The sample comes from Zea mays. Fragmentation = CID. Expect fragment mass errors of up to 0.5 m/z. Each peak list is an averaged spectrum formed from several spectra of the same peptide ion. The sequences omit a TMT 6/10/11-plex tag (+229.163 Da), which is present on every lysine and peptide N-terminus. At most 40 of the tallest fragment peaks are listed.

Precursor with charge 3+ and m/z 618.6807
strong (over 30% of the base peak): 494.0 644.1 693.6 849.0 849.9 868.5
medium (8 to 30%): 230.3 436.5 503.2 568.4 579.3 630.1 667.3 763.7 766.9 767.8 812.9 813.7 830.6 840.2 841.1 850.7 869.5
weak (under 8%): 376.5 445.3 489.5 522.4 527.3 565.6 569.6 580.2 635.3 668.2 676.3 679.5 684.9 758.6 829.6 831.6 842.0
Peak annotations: 568.4 is y4, 868.5 is y7, 763.7 is y11²⁺, 436.5 is b4²⁺, 494.0 is b5²⁺, 522.4 is b6²⁺, 579.3 is b7²⁺, 644.1 is b8²⁺, 693.6 is b9²⁺, 766.9 is b10²⁺, 679.5 is y5-H2O, 569.6 is y4 iso1, 869.5 is y7 iso1
Possible sequences:
#1 VKGQDGNEVFFR (99%)
PTMs: only the fixed ones; Chemical formula: C78[13C]8H134N20[15N]2O23; Explained intensity: 53%; Order not fixed by the main ion series: K2-Q4, F11-R12